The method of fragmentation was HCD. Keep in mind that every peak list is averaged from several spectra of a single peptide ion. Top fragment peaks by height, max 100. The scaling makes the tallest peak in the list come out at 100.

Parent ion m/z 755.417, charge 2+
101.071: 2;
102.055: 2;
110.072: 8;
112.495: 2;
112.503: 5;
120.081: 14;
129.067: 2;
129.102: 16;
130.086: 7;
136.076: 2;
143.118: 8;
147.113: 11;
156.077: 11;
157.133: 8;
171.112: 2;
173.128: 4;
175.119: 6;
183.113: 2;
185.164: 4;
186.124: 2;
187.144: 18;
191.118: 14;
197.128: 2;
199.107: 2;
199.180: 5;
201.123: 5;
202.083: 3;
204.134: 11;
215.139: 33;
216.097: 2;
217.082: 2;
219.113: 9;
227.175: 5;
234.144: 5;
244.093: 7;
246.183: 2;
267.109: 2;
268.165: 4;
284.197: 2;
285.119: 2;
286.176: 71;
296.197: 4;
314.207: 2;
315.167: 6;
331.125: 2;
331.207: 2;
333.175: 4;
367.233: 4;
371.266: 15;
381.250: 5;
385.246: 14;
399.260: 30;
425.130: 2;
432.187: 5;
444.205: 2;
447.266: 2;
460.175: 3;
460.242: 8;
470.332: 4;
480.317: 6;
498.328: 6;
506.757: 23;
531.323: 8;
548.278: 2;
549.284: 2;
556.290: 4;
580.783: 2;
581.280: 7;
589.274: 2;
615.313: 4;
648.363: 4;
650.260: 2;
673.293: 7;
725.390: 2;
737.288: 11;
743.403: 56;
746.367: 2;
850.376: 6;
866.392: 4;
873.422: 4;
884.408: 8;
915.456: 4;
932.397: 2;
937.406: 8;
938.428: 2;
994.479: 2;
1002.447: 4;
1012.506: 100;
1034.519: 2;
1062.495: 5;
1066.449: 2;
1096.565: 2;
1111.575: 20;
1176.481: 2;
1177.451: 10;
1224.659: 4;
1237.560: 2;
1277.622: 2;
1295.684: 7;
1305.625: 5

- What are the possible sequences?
  TLAIVPGDPDRVEK (99%)

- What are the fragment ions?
  1012.506 is y9, 286.176 is b3, 743.403 is y6, 215.139 is b2, 399.260 is b4, 506.757 is y9(2+), 1111.575 is y10, 187.144 is a2, 129.102 is y1-H2O, 371.266 is a4, 147.113 is y1, 531.323 is y4, 1295.684 is y12, 130.086 is y1-NH3, 480.317 is b5-H2O, 498.328 is b5, 381.250 is b4-H2O, 470.332 is a5, 367.233 is IVPG internal, 1224.659 is y11, 556.290 is y10(2+), 268.165 is b3-H2O, 915.456 is y8, 284.197 is AIV internal, 102.055 is Imm-E, 197.128 is b2-H2O, 725.390 is y6-H2O

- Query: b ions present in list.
  b2, b3, b4 and b5.

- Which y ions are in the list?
  y1, y4, y6, y8, y9, y10, y11 and y12.

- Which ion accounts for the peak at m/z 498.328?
  For m/z 498.328, the assignment is b5: the first 5 residues (TLAIV), charge 1+.

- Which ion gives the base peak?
  Peak m/z 1012.506 -> y9: the last 9 residues (PGDPDRVEK), charge 1+.